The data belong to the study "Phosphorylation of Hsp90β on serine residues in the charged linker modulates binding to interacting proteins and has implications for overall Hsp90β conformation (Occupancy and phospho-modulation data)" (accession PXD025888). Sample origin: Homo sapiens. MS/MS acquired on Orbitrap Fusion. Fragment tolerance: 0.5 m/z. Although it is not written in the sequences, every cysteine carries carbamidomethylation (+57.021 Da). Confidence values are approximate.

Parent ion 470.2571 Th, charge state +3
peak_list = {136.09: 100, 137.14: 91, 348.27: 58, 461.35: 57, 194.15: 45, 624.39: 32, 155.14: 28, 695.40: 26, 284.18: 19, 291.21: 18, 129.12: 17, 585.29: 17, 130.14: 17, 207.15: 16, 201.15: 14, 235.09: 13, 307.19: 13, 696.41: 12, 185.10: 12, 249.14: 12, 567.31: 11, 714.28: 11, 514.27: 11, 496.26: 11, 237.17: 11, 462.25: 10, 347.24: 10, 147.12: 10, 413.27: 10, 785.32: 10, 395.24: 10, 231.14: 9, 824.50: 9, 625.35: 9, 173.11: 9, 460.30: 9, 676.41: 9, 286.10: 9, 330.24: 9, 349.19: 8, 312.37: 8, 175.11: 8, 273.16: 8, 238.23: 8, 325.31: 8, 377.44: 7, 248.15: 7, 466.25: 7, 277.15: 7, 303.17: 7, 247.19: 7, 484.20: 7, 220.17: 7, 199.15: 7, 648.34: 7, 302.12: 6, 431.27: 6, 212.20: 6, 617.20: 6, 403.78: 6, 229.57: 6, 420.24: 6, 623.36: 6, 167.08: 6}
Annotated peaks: y(1) +K[+8.0142] at 155.14 | y(2) +K[+8.0142] at 291.21 | y(3) +G at 348.27 | y(4) +L at 461.35 | y(4)^2+ at 231.14 | y(5) +Y at 624.39 | y(6) +A at 695.40 | y(7) +E at 824.50 | b(2) +M[+15.9949]K[+8.0142] at 284.18 | b(3)^2+ +E at 207.15 | b(4) +T at 514.27 | b(5) +A at 585.29 | b(6) +E at 714.28 | b(7) +A at 785.32 | y(2)-18 at 273.16 | y(3)-18 at 330.24 | y(7)-18^2+ at 403.78 | b(3)-18 at 395.24 | b(4)-18 at 496.26 | b(5)-18 at 567.31 | imm(Y) at 136.09 | y(4) M+1 at 462.25 | y(5) M+1 at 625.35 | y(6) M+1 at 696.41
First choice: M[+15.9949]K[+8.0142]ETAEAYLGK[+8.0142]K[+8.0142] - 0.99
Chemical formula: C42[13C]18H101N9[15N]6O20S
Monoisotopic mass: 1407.7494 Da
Precursor error: +0.1 ppm
Cleavages seen: 10 of 11
Species: Homo sapiens
Residues the ladder does not order: M1-K2